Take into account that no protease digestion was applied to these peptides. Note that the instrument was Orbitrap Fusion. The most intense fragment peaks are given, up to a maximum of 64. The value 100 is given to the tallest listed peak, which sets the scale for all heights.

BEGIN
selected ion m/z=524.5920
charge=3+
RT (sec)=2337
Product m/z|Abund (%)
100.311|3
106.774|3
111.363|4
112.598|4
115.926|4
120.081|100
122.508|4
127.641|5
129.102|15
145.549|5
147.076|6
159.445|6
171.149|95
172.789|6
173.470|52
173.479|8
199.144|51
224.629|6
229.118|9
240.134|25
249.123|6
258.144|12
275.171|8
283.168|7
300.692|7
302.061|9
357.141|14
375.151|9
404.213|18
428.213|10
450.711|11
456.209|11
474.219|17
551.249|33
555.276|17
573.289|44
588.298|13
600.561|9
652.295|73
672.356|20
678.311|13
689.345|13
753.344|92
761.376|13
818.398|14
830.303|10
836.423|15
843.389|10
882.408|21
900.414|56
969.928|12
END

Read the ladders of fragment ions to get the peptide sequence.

The neutral mass of the precursor (m/z 524.5920, 3+) is 1570.754 Da.

Here is the y series, read from the C-terminus and starting from water plus a proton (19.018):
y? 147.076: +128.058 = a gap that fits Q, or A + G (order open)
y? 275.171: +128.095 = K
y? 404.213: +129.042 = E
y? 551.249: +147.036 = M(+15.99)
y? 652.295: +101.046 = T
y? 753.344: +101.049 = T
y? 900.414: +147.070 = F
Last y ion to MH+: 671.35 = a stretch that the mass alone does not identify

b series read N-terminus first; origin at a proton (1.007):
b2 199.144: +198.137 = perhaps V + V
b? 573.289: +374.145 = a stretch that the mass alone does not identify
b? 672.356: +99.067 = V

Result: {198.137}{374.145}VFTTM[Oxidation]EK{128.058}, incomplete where a mass is shown.

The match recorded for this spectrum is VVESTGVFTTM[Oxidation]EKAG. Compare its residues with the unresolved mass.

The gap of 198.137 is VV, calculated 198.137.
The gap of 374.145 is ESTG, calculated 374.144.
The gap of 128.058 is AG, calculated 128.059.
Calculated mass 1570.755 Da; observed 1570.754 Da.

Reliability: 99%
Ion assignments: immonium F 120.081, a2 171.149, y7 753.344, y6 652.295, y8 900.414, b2 199.144, b6 573.289, y5 551.249, y8-H2O 882.408, b7 672.356, y4 404.213, b6-H2O 555.276, y7-CH4SO 689.345, y6-CH4SO 588.298, y13-H2O^2+ 678.311, y3-NH3 258.144, y8^2+ 450.711, int VE 229.118, int ESTG 375.151, y3 275.171, y2 147.076, int FT 249.123